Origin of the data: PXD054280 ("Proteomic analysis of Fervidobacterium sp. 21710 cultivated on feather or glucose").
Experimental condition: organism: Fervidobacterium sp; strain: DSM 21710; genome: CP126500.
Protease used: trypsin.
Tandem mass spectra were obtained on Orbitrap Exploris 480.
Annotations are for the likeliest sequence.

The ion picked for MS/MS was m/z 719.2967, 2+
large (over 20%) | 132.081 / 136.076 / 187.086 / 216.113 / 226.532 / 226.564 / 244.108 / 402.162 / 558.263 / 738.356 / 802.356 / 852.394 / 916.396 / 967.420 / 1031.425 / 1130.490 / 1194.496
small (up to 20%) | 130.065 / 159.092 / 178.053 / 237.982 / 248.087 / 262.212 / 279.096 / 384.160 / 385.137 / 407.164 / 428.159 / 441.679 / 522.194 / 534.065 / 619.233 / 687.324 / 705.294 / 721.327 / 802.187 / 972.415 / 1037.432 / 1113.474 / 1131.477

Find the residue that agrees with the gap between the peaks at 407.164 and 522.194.
Gap: 115.030 | Match: aspartate (D) | Residue mass: 115.027

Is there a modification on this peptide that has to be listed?
Yes, it carries oxidation on M7.

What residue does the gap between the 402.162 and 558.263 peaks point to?
Measured gap 156.101 versus residue mass 156.101: a match to arginine (R).

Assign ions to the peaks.
136.076 immonium Y | 159.092 immonium W | 216.113 a2+ | 244.108 b2+ | 248.087 y2+ | 279.096 internal-YD | 385.137 y4-NH3+ | 402.162 y4+ | 407.164 b3+ | 522.194 b4+ | 558.263 y5+ | 705.294 y6+ | 738.356 y7-CH4SO+ | 802.356 y7+ | 852.394 y8-CH4SO+ | 916.396 y8+ | 967.420 y9-CH4SO+ | 1031.425 y9+ | 1130.490 y10-CH4SO+ | 1194.496 y10+

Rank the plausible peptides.
GWYDNPM[Oxidation]RPGND
How sure: 99%

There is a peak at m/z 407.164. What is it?
The peak at m/z 407.164 is assigned to b3+, which represents the first 3 residues (GWY), charge 1+.

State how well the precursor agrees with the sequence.
From the calculated m/z, 719.2962, an error of +0.6 ppm follows.

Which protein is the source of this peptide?
ABC transporter substrate-binding protein (ENT78_03005, A0A7V4KCE9, Fervidobacterium pennivorans), residues 596 to 607; it is shared, with other genes numbering 1.

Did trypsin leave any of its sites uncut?
No, none.